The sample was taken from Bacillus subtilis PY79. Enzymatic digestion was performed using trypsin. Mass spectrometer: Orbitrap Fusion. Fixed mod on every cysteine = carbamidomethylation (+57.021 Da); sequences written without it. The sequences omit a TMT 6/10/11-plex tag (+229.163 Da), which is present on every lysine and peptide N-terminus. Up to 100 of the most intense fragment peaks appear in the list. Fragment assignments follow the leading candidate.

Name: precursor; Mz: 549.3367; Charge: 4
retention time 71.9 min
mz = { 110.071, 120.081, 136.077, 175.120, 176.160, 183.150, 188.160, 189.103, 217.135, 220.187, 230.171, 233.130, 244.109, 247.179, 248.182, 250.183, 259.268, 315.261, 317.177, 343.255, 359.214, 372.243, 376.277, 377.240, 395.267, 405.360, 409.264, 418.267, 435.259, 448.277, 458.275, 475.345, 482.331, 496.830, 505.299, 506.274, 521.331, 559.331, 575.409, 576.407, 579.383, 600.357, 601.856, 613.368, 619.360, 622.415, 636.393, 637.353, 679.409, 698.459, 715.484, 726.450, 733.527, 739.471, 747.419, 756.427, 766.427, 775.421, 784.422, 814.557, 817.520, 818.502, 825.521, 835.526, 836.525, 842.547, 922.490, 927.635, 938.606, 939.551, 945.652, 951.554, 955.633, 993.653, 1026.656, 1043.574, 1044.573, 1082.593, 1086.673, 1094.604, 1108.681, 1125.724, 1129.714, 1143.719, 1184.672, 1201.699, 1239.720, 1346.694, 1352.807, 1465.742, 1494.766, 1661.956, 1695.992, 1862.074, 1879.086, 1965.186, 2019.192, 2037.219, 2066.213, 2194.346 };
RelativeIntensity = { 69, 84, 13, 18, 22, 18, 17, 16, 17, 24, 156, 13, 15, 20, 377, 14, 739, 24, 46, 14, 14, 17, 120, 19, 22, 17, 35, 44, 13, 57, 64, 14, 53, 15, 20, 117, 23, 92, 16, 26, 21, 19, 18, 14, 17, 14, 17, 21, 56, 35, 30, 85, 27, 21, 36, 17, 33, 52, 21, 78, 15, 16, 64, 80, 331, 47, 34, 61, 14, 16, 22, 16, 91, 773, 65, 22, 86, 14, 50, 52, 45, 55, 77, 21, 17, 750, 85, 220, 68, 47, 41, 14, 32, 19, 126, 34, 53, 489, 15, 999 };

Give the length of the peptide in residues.
A total of 12 residues.

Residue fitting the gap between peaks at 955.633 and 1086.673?
Gap 131.040: methionine (M), residue mass 131.040.

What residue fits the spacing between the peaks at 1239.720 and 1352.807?
Difference 113.087, in line with leucine or isoleucine (L/I) (residue mass 113.084).

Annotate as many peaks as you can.
y1 +K (376.277) | y4 +PYK (993.653) | y5 +D (1108.681) | y6 +M (1239.720) | y7 +L (1352.807) | y10 +PFV (1695.992) | b1 +I (343.255) | b2 2+ +R (250.183) | b4 2+ +PF (372.243) | b5 +V (842.547) | b6 +L (955.633) | b7 +M (1086.673) | b8 +D (1201.699) | b2-NH3 (482.331) | b3-NH3 (579.383) | b5-NH3 (825.521) | b6-NH3 (938.606) | b8-NH3 (1184.672) | a1 (315.261) | a5 (814.557) | a6 (927.635) | prec (2194.346) | imm. F (120.081) | imm. Y (136.077) | cleaved tag (230.171)

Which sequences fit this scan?
IRPFVLMDPYKK
Conf.: 90%

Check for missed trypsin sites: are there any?
1 missed, following K11.

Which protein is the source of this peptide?
Inner spore coat protein H (cotH, Q45535), residues 320 to 331.